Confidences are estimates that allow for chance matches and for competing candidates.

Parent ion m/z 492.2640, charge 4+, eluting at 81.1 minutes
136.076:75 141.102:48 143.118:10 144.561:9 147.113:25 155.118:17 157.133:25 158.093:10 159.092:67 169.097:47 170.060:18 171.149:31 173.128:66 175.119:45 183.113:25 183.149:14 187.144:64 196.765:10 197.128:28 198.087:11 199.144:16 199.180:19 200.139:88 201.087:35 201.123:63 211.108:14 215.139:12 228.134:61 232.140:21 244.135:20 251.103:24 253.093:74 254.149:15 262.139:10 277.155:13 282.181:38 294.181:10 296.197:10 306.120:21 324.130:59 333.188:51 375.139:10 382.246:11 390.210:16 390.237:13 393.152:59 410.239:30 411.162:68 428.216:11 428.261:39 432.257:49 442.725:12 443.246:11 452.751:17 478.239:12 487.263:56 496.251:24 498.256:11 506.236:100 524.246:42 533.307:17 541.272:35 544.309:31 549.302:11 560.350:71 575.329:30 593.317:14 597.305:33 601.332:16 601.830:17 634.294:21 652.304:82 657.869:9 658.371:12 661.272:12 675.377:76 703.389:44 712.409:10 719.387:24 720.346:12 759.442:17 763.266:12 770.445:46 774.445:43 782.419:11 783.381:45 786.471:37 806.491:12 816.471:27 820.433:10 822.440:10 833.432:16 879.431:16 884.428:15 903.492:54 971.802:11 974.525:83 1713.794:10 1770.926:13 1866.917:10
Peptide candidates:
1. DHASIQINIAEVDKVTGR, confident
Modifications: none | Molecular formula: C83H140N26O29 | Mass error: -0.5 ppm | Share of listed intensity explained: 39% | Bond coverage: 16 of 17 | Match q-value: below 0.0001 | From protein: Small ribosomal subunit protein eS21 (A0A8C4DJ61) | Location: 66-83 | Measured neutral mass: 1965.027 Da | Order not shown by the fragments: D1-H2
Fragment annotation: 158.093 is y1-NH3, 175.119 is y1, 232.140 is y2, 253.093 is b2, 306.120 is b3-H2O, 324.130 is b3, 333.188 is y3, 393.152 is b4-H2O, 411.162 is b4, 428.216 is int(NIAE), 432.257 is y4, 443.246 is y8-H2O^2, 496.251 is a5, 506.236 is b5-H2O, 524.246 is b5, 544.309 is y10^2, 560.350 is y5, 601.332 is y11^2, 601.830 is y11^2 isotope, 634.294 is b6-H2O, 652.304 is b6, 657.869 is y12^2, 658.371 is y12^2 isotope, 675.377 is y6, 774.445 is y7, 879.431 is b8, 903.492 is y8, 974.525 is y9

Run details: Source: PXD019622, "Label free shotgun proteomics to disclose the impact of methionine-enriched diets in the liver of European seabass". Sample from Dicentrarchus labrax. The sample: material: liver; time: 85 days of feeding. Digestion enzyme: trypsin. The mass spectrometer was Q Exactive.